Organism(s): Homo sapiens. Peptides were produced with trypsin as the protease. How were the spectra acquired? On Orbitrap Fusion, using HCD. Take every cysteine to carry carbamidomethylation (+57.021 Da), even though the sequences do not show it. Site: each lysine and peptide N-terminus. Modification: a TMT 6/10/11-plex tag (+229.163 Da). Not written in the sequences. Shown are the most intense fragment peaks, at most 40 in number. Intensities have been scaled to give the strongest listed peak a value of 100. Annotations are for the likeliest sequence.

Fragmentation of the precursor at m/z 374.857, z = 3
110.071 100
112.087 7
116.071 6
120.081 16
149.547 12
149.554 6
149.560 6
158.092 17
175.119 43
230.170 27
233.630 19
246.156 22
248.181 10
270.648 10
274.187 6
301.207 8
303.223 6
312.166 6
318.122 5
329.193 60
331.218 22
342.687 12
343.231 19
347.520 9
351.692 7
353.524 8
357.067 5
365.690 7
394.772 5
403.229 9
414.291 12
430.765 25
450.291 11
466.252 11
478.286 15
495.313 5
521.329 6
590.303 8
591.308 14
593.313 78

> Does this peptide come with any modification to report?
Affirmative: oxidation on M5.

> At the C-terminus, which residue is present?
Arginine, symbol R.

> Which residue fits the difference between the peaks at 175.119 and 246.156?
Taking the difference yields 71.037, in agreement with alanine (A), residue mass 71.037.

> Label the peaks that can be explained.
[(175.12, "y1"), (246.16, "y2"), (331.22, "b1"), (478.29, "b2"), (593.31, "b3"), (365.69, "b4++"), (158.09, "y1-NH3"), (329.19, "y3-CH4SO"), (466.25, "y4-CH4SO"), (303.22, "a1"), (450.29, "a2"), (353.52, "precursor-CH4SO+++"), (110.07, "imm(H)"), (112.09, "imm(R-NH3)"), (120.08, "imm(F)"), (230.17, "cleaved tag")]

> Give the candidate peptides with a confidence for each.
TFDHM[+15.9949]AR
Assignment confidence: 99%
Next best: none in contention

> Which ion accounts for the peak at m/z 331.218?
m/z: 331.218 | Ion: b1 | Description: the first residue (T), charge 1+